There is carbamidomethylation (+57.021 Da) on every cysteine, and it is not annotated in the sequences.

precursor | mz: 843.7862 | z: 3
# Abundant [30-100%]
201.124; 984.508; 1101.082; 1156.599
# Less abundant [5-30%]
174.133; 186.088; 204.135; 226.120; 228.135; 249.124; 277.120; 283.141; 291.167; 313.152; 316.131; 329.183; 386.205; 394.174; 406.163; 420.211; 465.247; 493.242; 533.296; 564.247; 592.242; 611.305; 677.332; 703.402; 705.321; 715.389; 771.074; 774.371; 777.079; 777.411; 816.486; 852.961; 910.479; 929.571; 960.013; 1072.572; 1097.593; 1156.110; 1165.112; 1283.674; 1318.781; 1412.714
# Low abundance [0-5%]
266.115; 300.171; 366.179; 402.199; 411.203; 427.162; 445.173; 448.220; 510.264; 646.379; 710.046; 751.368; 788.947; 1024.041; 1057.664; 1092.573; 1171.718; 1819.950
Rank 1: TVQGPQVDEEQFNKILGLIESGK, 99%
Calculated mass: 2528.3122 Da
Intensity explained: 55%
Bond coverage: 18 of 22
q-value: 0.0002
Protein match: Aldehyde dehydrogenase domain-containing protein (NEMVEDRAFT_v1g245626, A7SJA5)
Residues: 327-349
Species: Nematostella vectensis
Neutral mass: 2528.337 Da
Order taken from the database: T1-V2, E9-Q11, G22-K23
Assigned peaks:
int. QG 186.088
b2+ 201.124
y2+ 204.135
int. PQ 226.120
int. VQ 228.135
int. QGP 283.141
y3+ 291.167
b3+ 329.183
b4+ 386.205
y4-H2O+ 402.199
int. QGPQ 411.203
y4+ 420.211
b5-H2O+ 465.247
y5+ 533.296
y6+ 646.379
y7+ 703.402
y21+++ 777.079
y21+++ isotope 777.411
y8+ 816.486
y15++ 852.961
y16++ 910.479
y9+ 929.571
y17++ 960.013
y18++ 1024.041
y10+ 1057.664
y19++ 1072.572
y20-NH3++ 1092.573
y20++ 1101.082
y21-H2O++ 1156.110
y21-NH3++ 1156.599
y21++ 1165.112
y11+ 1171.718
y12+ 1318.781
y16+ 1819.950

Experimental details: Source organism: Nematostella vectensis. Sample conditions: material: whole polyps (3 females pooled); strain: North Carolina population; treatment: control (20 °C, normal conditions). Protease used: trypsin. Acquisition details: instrument Q Exactive, fragmentation HCD.